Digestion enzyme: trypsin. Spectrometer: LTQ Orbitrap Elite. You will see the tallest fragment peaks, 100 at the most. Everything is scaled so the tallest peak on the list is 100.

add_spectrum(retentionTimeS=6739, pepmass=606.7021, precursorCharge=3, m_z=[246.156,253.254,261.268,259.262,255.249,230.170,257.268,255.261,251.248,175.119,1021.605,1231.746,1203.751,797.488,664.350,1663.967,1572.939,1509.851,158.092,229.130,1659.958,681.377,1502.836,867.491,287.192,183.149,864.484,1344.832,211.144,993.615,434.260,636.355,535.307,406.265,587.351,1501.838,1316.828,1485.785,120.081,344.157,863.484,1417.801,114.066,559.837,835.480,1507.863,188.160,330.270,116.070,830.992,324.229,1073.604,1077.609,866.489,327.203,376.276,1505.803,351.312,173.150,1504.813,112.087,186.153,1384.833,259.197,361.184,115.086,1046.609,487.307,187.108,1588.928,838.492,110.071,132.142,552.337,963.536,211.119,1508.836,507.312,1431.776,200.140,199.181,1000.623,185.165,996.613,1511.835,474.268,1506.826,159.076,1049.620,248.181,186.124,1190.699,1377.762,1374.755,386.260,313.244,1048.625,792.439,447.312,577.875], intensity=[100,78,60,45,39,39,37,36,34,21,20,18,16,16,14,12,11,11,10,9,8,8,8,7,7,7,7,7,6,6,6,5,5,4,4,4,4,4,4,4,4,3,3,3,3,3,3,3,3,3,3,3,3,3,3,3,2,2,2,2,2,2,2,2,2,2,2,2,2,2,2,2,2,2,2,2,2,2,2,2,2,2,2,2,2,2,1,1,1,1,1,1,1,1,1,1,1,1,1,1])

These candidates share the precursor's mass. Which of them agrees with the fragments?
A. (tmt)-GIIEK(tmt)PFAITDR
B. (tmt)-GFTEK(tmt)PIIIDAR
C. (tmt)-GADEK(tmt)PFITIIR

(tmt)-GFTEK(tmt)PIIIDAR, choice B.

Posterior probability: 99%
Peak identities: y2 at 246.156, whole tag at 230.170, y1 at 175.119, b5 at 1021.605, b7 at 1231.746, a7 at 1203.751, y7 at 797.488, b4 at 664.350, b10 at 1572.939, y1-NH3 at 158.092, y2-NH3 at 229.130, b1 at 287.192, b8 at 1344.832, a5 at 993.615, b2 at 434.260, a4 at 636.355, b3 at 535.307, a2 at 406.265, y5 at 587.351, a8 at 1316.828, imm(F) at 120.081, y3-NH3 at 344.157, b6 2+ at 559.837, internal PII at 324.229, imm(R-NH3) at 112.087, y10 at 1384.833, a1 at 259.197, y3 at 361.184, internal PIIID at 552.337, a3 at 507.312, y4 at 474.268, y8 2+ at 577.875